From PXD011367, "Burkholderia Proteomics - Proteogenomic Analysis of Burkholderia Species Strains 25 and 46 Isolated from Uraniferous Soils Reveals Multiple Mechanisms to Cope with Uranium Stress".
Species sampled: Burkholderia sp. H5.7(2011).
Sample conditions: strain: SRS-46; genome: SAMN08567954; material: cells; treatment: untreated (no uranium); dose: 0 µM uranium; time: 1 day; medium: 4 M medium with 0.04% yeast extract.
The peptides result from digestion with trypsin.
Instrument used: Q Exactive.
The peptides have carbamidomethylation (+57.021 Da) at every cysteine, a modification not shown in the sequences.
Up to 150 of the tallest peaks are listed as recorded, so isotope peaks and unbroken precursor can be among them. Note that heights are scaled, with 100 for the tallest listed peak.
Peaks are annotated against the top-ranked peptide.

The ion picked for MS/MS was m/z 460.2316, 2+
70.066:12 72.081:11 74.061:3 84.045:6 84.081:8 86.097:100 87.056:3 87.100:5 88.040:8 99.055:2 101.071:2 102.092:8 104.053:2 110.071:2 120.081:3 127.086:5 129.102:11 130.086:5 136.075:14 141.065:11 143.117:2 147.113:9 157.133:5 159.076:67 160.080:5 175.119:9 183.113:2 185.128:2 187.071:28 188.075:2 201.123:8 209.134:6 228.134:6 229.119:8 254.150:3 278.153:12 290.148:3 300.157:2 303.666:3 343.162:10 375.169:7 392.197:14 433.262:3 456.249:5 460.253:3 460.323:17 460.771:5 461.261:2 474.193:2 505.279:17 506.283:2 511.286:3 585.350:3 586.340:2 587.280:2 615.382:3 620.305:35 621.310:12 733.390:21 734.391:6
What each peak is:
mz,ion
147.113,y1
278.153,y2
392.197,y3
505.279,y4
620.305,y5
733.390,y6
187.071,b2
300.157,b3
129.102,y1-H2O
130.086,y1-NH3
375.169,y3-NH3
88.040,a1
159.076,a2
157.133,internal AL-CO
185.128,internal AL
201.123,internal LD-CO
228.134,internal LN
229.119,internal LD
343.162,internal DLN
84.081,imm(K-NH3)
86.097,imm(L/I)
87.056,imm(N)
104.053,imm(M)
87.100,imm(L/I) iso1
160.080,a2 iso1
188.075,b2 iso1
506.283,y4 iso1
621.310,y5 iso1
734.391,y6 iso1
Rank 1: DALDLNMK
Conf.: secure, 99%
Formula: C38H66N10O14S
Mass error: +0.6 ppm
Order not fixed by the main ion series: D1-A2